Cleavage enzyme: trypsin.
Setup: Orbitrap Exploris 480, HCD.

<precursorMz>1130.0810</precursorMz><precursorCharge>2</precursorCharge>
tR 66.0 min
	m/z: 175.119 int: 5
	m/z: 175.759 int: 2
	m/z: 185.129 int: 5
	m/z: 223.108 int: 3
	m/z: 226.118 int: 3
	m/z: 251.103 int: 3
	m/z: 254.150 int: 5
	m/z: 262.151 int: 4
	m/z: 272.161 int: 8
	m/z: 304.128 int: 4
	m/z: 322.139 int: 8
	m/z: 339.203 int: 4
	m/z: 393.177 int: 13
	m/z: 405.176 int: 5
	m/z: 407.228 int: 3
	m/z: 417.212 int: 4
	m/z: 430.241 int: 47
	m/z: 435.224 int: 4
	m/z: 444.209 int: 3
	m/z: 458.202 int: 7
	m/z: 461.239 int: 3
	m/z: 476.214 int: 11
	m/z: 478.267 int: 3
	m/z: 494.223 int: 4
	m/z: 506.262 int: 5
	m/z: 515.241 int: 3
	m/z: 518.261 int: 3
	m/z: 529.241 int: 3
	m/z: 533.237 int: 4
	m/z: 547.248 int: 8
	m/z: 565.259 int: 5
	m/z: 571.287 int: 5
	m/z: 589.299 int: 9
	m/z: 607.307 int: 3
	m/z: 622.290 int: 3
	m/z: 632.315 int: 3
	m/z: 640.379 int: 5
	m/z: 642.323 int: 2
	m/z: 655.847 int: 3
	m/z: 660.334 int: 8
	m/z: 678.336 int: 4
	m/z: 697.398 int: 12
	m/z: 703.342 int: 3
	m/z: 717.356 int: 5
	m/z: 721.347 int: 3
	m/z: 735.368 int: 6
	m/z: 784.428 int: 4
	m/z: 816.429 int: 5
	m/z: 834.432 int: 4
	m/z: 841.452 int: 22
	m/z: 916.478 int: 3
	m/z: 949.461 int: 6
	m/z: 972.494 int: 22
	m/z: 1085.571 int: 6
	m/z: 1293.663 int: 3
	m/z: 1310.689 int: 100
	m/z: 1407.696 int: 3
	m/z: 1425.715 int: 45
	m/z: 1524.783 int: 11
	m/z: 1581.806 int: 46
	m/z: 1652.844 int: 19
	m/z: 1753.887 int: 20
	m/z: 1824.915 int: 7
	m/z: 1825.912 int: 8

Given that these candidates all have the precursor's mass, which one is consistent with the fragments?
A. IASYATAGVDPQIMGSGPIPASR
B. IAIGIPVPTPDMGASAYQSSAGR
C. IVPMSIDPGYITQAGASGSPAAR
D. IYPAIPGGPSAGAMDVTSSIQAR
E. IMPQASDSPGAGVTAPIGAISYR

Pick A, IASYATAGVDPQIMGSGPIPASR. b and y ions matched to peaks: 25 for A, 2 for B, 2 for C, 1 for D and 2 for E.

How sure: 90%
Assigned peaks: y1 = 175.119 | y2 = 262.151 | y4 = 430.241 | y6 = 640.379 | y7 = 697.398 | y8 = 784.428 | y9 = 841.452 | y10 = 972.494 | y11 = 1085.571 | y13 = 1310.689 | y13 2+ = 655.847 | y14 = 1425.715 | y15 = 1524.783 | y16 = 1581.806 | y17 = 1652.844 | y18 = 1753.887 | y19 = 1824.915 | b2 = 185.129 | b3 = 272.161 | b4 = 435.224 | b5 = 506.262 | b6 = 607.307 | b8 = 735.368 | b9 = 834.432 | b10 = 949.461 | y13-NH3 = 1293.663 | y14-H2O = 1407.696 | b3-H2O = 254.150 | b4-H2O = 417.212 | b6-H2O = 589.299 | b7-H2O = 660.334 | b8-H2O = 717.356 | b9-H2O = 816.429 | a4 = 407.228 | a5 = 478.267 | int. SY-CO = 223.108 | int. PQ = 226.118 | int. SY = 251.103 | int. ASY-H2O = 304.128 | int. ASY = 322.139 | int. PQI = 339.203 | int. ASYA = 393.177 | y19 isotope = 1825.912